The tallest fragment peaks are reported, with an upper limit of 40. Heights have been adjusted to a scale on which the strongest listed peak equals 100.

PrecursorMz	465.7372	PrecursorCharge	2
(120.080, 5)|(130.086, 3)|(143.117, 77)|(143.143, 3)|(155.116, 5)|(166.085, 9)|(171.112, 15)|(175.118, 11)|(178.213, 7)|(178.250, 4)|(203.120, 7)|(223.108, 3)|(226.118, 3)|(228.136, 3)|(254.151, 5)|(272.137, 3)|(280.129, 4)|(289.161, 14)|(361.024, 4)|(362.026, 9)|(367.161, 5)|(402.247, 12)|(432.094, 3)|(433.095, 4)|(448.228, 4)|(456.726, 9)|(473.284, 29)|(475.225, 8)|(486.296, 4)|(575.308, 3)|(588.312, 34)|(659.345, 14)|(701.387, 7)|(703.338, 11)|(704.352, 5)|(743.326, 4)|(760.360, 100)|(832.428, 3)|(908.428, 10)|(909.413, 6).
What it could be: {"GLGDDALNR": "almost certain"}
Modifications: none; Elemental formula: C37H63N13O15; Calculated mass: 929.4567 Da; Mass error: +3.4 ppm; Intensity explained: 68%; Cleavages seen: 7 of 8; From protein: Uncharacterized protein (I4F81_011051, A0ACC3CFL7); Protein positions: 62-70; Neutral mass: 929.460 Da; Order not fixed by the main ion series: G1-L2
Assignments: y1 at 175.118; y2 at 289.161; y3 at 402.247; y4 at 473.284; y5 at 588.312; y6 at 703.338; y7 at 760.360; b2 at 171.112; b3 at 228.136; y2-NH3 at 272.137; a2 at 143.117; precursor-H2O++ at 456.726

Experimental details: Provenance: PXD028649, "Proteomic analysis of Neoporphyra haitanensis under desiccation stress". Taxonomy: Pyropia haitanensis. Conditions of this sample: material: thalli; treatment: hydrated (control). Proteolysis: trypsin. Fragmentation: HCD; instrument: Orbitrap Fusion Lumos.